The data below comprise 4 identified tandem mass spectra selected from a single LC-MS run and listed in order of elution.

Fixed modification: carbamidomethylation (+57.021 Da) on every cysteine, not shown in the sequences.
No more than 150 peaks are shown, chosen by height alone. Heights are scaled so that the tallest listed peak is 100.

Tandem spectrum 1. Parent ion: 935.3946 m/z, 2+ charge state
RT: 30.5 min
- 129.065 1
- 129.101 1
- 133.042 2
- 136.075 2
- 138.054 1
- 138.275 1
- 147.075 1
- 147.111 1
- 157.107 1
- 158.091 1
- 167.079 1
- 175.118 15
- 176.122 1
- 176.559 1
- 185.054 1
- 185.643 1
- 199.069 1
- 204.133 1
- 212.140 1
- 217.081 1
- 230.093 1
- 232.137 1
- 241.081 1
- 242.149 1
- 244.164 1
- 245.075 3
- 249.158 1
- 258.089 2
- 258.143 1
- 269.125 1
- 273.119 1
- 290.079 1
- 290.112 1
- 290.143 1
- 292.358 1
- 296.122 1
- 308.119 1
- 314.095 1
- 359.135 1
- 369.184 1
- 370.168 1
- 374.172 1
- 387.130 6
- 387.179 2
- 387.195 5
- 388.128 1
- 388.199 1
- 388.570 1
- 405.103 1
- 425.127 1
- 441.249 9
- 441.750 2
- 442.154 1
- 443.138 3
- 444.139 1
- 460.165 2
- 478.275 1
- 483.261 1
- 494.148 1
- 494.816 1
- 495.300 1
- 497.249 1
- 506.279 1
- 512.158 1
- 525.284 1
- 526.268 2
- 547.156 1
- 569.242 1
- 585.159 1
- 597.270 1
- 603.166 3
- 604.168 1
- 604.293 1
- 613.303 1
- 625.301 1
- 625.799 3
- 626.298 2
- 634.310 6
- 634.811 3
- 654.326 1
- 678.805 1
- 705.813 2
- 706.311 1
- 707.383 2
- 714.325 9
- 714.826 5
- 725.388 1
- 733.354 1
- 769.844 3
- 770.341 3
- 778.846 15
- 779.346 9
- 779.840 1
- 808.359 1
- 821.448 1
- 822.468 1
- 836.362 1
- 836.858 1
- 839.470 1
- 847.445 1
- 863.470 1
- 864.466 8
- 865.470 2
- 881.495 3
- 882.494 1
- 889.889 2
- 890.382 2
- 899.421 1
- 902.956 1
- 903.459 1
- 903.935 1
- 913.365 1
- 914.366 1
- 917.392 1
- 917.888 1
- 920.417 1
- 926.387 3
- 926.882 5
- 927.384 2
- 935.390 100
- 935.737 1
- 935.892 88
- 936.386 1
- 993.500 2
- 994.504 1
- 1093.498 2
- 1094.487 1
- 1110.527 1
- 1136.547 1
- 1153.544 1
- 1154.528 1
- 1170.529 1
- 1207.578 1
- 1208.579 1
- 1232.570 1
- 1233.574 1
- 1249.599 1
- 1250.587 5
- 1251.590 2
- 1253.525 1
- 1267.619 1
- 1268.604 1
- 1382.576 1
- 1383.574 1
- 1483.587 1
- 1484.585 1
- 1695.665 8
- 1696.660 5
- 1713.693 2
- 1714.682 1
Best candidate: [-17.0265]-QSDECPCEPLQRPDR
ID confidence: very high, 99%
Other possibilities: none close
Elemental formula: C74H116N24O29S2
Mass error: -1.9 ppm
Cleavages seen: 8 of 14
Protein match: CREG-like beta-barrel domain-containing protein (PTTT1_LOCUS20272, A0A8J9T292)
Marked peaks:
935.390 prec++
935.892 prec++ 13C
175.118 y1
778.846 y12++
779.346 y12++ 13C
714.325 y11++
441.249 y7++
864.466 y7-NH3
1695.665 b14
634.310 y10++
387.130 int. ECP
1250.587 y10-NH3
1696.660 b14 13C
926.882 prec-NH3++
387.195 y3
714.826 y11++ 13C
443.138 b4
926.387 prec-H2O++
770.341 y12-H2O++ 13C
634.811 y10++ 13C
603.166 b5
881.495 y7
245.075 int. DE
625.799 y10-NH3++
769.844 y12-H2O++
1251.590 y10-NH3 13C
927.384 prec-NH3++ 13C
707.383 int. PLQRPD
258.089 int. CP
133.042 imm(C(cam))
705.813 y11-NH3++
526.268 y4-NH3
441.750 y7++ 13C
993.500 y8-NH3
865.470 y7-NH3 13C
626.298 y10-NH3++ 13C
314.095 b3
936.386 prec++ 13C2
1483.587 b12
654.326 y5-NH3
230.093 int. CP-CO
290.079 int. EC
1267.619 y10
706.311 y11-NH3++ 13C
1249.599 y10-H2O
836.858 y13++ 13C
882.494 y7 13C
405.103 int. DEC
625.301 y10-H2O++
836.362 y13++
1153.544 y9-NH3
158.091 y1-NH3
370.168 y3-NH3
585.159 b5-H2O
597.270 int. PCEPL
994.504 y8-NH3 13C
176.122 y1 13C
1484.585 b12 13C
273.119 y2-NH3
157.107 y1-H2O
495.300 int. PLQR
604.168 b5 13C
369.184 y3-H2O
425.127 b4-H2O
525.284 y4-H2O
388.199 y3 13C
242.149 int. LQ
290.143 y2
444.139 b4 13C
199.069 b2
217.081 int. DE-CO

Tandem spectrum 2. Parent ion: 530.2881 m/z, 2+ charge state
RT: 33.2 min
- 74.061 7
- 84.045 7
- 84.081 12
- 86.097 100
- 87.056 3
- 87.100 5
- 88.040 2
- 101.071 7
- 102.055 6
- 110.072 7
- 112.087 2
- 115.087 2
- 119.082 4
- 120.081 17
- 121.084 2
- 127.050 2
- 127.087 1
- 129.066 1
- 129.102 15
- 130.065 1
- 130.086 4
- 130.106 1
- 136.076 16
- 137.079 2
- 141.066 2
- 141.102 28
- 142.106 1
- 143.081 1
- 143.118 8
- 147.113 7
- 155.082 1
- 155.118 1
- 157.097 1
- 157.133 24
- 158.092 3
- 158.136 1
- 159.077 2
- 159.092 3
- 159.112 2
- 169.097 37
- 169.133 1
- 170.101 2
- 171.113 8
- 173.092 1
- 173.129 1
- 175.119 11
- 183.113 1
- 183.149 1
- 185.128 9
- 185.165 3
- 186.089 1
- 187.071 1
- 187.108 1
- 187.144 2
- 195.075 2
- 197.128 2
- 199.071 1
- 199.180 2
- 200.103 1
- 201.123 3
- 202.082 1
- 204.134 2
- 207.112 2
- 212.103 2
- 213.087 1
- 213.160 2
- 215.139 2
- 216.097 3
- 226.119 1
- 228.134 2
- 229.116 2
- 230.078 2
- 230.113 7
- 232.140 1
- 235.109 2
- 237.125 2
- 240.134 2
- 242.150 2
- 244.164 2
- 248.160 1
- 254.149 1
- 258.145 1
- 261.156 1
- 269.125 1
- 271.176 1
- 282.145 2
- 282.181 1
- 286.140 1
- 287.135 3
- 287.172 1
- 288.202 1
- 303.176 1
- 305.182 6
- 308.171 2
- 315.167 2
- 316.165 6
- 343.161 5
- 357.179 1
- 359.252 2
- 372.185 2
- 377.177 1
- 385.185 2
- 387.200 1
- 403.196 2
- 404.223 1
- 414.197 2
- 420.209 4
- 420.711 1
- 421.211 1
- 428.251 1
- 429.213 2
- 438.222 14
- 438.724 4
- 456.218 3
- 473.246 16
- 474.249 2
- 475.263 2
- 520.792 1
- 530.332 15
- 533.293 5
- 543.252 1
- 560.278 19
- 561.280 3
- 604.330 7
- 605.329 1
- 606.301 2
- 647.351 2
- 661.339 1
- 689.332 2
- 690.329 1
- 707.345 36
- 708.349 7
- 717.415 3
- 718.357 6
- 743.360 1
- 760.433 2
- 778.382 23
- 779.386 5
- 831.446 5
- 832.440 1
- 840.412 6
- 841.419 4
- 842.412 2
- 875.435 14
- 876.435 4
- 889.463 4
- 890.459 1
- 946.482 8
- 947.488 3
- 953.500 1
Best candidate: LGGDIALDGTK
ID confidence: very high, 99%
Other possibilities: none close
Elemental formula: C45H78N12O17
Mass error: +0.8 ppm
Cleavages seen: 10 of 10
Protein match: Fucoxanthin-chlorophyll a-c binding protein B, chloroplastic (FCPB, Q08585)
Marked peaks:
86.097 imm(L/I)
129.102 y1-H2O
84.081 imm(K-NH3)
171.113 b2
946.482 y10
143.118 a2
604.330 y6
147.113 y1
74.061 imm(T)
305.182 y3
343.161 b4
87.100 imm(L/I) 13C
533.293 y5
420.209 y4
130.086 y1-NH3
889.463 y9
717.415 y7
947.488 y10 13C
230.078 int. GGD
228.134 b3
315.167 a4
88.040 imm(D)
605.329 y6 13C
286.140 int. GDI
258.145 y5-H2O++
890.459 y9 13C
130.106 y1-H2O 13C
357.179 int. GDIA
421.211 y4 13C
248.160 y2
287.172 y3-H2O

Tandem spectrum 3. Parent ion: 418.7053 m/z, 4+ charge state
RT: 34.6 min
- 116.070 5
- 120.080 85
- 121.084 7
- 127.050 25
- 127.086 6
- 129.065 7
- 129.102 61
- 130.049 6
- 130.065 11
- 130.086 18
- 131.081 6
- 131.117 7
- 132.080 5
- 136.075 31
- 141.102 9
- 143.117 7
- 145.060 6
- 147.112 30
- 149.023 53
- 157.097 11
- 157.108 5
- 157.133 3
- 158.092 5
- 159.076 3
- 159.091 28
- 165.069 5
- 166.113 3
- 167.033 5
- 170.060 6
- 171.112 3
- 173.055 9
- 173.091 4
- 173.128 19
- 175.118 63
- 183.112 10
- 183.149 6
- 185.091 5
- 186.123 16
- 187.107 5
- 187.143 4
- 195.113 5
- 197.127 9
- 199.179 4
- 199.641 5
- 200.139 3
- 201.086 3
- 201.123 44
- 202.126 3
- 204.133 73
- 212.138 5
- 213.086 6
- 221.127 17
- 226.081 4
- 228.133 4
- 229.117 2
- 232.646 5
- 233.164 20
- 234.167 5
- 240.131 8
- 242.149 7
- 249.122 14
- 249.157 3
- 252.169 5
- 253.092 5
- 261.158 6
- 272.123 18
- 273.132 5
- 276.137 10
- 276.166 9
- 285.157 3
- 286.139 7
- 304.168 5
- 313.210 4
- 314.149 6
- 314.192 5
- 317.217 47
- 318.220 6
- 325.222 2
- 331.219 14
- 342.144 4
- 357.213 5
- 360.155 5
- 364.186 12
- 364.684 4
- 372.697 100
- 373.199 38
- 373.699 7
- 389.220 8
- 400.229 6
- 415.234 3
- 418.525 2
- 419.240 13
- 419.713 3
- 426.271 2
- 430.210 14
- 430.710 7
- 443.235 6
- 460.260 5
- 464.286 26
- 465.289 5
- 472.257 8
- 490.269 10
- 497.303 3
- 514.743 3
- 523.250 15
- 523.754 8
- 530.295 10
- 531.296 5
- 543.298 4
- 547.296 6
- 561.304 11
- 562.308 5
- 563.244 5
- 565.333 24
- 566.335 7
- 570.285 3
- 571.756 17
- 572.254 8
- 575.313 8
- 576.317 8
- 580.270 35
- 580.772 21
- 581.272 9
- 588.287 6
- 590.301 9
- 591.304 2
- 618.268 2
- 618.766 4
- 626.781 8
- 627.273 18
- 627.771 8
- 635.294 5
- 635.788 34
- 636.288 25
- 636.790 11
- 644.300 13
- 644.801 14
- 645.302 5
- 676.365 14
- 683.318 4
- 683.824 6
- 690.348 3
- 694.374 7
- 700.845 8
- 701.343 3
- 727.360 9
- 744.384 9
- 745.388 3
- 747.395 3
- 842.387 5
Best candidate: VGDLQNWDHFERR
ID confidence: very high, 99%
Other possibilities: none close
Elemental formula: C73H106N24O22
Mass error: +0.4 ppm
Cleavages seen: 11 of 12
Protein match: Adenylosuccinate synthetase (PHATRDRAFT_26256, B7FUM7)
Marked peaks:
372.697 y5++
120.080 imm(F)
175.118 y1
129.102 a2
201.123 int. DL-CO
373.199 y5++ 13C
580.270 y8++
635.788 y9-NH3++
159.091 imm(W)
636.288 y9-NH3++ 13C
580.772 y8++ 13C
272.123 b3
571.756 y8-NH3++
523.250 y7++
644.801 y9++ 13C
331.219 y2
430.210 y6++
644.300 y9++
364.186 y5-NH3++
636.790 y9-NH3++ 13C2
157.097 b2
727.360 y5-NH3
744.384 y5
581.272 y8++ 13C2
590.301 y4-NH3
173.055 int. GD
572.254 y8-NH3++ 13C
700.845 y10++
523.754 y7++ 13C
286.139 int. GDL
430.710 y6++ 13C
121.084 imm(F) 13C
373.699 y5++ 13C2
242.149 int. LQ
145.060 int. GD-CO
443.235 y3-NH3
635.294 y9-H2O++
645.302 y9++ 13C2
253.092 int. DH
158.092 y1-NH3
157.108 y1-H2O
304.168 y4++
842.387 y6-NH3
314.192 y2-NH3
460.260 y3
313.210 y2-H2O
364.684 y5-NH3++ 13C
166.113 y2++
745.388 y5 13C
701.343 y10++ 13C
202.126 int. DL-CO 13C
591.304 y4-NH3 13C
229.117 int. DL
Likely also present: M[+15.9949]KLTAETFLGK, charge 3, m/z 418.90; its peaks: y1 147.112, y2 204.133, b2 276.137, y3 317.217, b3 389.220, y4 464.286, b4 490.269, b5 561.304, y5 565.333, b6 690.348, y6 694.374

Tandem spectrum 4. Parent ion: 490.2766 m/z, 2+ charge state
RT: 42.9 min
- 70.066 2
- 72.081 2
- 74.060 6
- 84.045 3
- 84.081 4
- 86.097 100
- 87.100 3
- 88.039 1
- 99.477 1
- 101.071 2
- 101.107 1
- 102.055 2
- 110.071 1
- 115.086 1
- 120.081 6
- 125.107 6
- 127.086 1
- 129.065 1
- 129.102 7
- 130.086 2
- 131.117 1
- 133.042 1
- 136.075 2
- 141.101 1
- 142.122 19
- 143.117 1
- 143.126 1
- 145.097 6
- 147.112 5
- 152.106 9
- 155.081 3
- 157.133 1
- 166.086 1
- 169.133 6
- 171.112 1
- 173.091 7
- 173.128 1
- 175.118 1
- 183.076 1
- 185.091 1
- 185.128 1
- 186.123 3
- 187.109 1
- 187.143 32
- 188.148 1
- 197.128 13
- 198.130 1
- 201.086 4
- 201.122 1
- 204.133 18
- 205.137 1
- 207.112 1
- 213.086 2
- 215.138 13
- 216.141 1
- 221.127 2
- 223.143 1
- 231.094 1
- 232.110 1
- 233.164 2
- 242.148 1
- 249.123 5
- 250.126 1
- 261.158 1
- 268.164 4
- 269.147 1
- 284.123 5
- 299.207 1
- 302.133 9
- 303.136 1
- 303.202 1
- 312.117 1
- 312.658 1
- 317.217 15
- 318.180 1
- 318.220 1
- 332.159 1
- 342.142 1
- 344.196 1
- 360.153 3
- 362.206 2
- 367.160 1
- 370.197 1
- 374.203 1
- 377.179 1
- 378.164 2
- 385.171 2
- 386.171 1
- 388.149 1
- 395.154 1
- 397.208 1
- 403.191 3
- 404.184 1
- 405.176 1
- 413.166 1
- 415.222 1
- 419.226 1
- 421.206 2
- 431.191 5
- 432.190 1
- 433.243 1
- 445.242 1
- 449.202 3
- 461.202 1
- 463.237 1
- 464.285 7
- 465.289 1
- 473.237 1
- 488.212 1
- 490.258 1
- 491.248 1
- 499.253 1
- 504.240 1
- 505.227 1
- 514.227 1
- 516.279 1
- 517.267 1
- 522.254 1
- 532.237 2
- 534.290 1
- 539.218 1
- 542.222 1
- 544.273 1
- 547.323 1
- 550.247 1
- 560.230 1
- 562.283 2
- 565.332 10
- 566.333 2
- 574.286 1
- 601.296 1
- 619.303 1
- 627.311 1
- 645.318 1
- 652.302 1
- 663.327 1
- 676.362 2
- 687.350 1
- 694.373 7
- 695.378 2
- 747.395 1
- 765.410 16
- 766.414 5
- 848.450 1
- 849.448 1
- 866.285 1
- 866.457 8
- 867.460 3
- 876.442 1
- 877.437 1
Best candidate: LTAETFLGK
ID confidence: very high, 99%
Other possibilities: none close
Elemental formula: C45H74N10O14
Mass error: +0.1 ppm
Cleavages seen: 8 of 8
Protein match: BiP (Q41074)
Marked peaks:
86.097 imm(L/I)
187.143 a2
204.133 y2
765.410 y7
317.217 y3
215.138 b2
197.128 b2-H2O
565.332 y5
302.133 int. TAE
866.457 y8
694.373 y6
173.091 int. TA
129.102 y1-H2O
464.285 y4
120.081 imm(F)
74.060 imm(T)
145.097 int. TA-CO
147.112 y1
766.414 y7 13C
284.123 int. TAE-H2O
249.123 int. TF
201.086 int. AE
84.081 imm(K-NH3)
268.164 b3-H2O
186.123 y2-H2O
87.100 imm(L/I) 13C
449.202 int. AETF
155.081 int. TA-H2O
360.153 int. ETF-H2O
84.045 imm(E-H2O)
867.460 y8 13C
130.086 y1-NH3
378.164 int. ETF
221.127 int. TF-CO
676.362 y6-H2O
566.333 y5 13C
695.378 y6 13C
362.206 int. TFL
233.164 int. FL-CO
102.055 imm(E)
188.148 a2 13C
318.220 y3 13C
261.158 int. FL
183.076 int. AE-H2O
645.318 b6-H2O
465.289 y4 13C
187.109 y2-NH3
205.137 y2 13C
848.450 y8-H2O
344.196 int. TFL-H2O
747.395 y7-H2O
198.130 b2-H2O 13C
663.327 b6
415.222 b4
216.141 b2 13C
303.136 int. TAE 13C
491.248 int. ETFL
250.126 int. TF 13C
397.208 b4-H2O
419.226 int. TFLG
101.107 imm(K)
318.180 int. FLG
143.117 int. LG-CO
849.448 y8-H2O 13C
171.112 int. LG
547.323 y5-H2O
299.207 y3-H2O
374.203 y7-H2O++

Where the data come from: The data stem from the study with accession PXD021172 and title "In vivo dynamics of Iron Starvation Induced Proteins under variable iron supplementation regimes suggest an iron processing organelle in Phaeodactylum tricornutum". Sample origin: Phaeodactylum tricornutum. Sample details: material: cells. The digestion used trypsin. Data were collected on Q Exactive Plus.